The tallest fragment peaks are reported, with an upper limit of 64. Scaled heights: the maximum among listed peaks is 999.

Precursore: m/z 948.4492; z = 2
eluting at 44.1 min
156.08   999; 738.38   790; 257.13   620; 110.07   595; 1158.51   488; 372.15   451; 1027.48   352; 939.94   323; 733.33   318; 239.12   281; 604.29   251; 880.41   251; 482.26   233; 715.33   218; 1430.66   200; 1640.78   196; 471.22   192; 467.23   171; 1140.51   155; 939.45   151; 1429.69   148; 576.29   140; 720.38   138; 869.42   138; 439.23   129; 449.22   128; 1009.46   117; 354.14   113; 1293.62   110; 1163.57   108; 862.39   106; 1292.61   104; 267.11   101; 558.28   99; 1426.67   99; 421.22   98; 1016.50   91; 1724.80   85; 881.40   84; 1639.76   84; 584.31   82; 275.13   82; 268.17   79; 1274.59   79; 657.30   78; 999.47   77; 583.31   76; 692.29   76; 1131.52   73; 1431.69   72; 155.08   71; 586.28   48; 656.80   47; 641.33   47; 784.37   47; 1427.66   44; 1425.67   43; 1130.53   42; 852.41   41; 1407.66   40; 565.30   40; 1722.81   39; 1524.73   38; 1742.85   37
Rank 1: ELSHHEFFMPGLVDTH - 0.99
Modified residues: none | Elemental formula: C86H122N22O25S | Intensity explained: 84% | From protein: Guanine deaminase (GDA, Q9Y2T3) | Protein positions: 67-82 | Precursor neutral mass: 1894.884 Da
Fragment matches:
* 156.08 = y1
* 257.13 = y2
* 372.15 = y3
* 471.22 = y4
* 584.31 = y5
* 641.33 = y6
* 738.38 = y7
* 869.42 = y8
* 1016.50 = y9
* 1163.57 = y10
* 1292.61 = y11
* 467.23 = b4
* 604.29 = b5
* 733.33 = b6
* 880.41 = b7
* 1027.48 = b8
* 1158.51 = b9
* 656.80 = b11^2
* 1425.67 = b12
* 1524.73 = b13
* 1639.76 = b14
* 239.12 = y2-H2O
* 354.14 = y3-H2O
* 720.38 = y7-H2O
* 1274.59 = y11-H2O
* 449.22 = b4-H2O
* 586.28 = b5-H2O
* 862.39 = b7-H2O
* 1009.46 = b8-H2O
* 1140.51 = b9-H2O
* 1407.66 = b12-H2O
* 1722.81 = b15-H2O
* 439.23 = a4
* 576.29 = a5
* 852.41 = a7
* 999.47 = a8
* 939.45 = p-H2O^2
* 939.94 = p-NH3^2
* 155.08 = int(PG)
* 267.11 = int(HE)
* 268.17 = int(PGL)
* 275.13 = int(HH)
* 482.26 = int(PGLVD)
* 583.31 = int(PGLVDT)
* 110.07 = H immonium
* 1293.62 = y11+i

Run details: Sample source (organism): Homo sapiens. How were the ions fragmented? By HCD.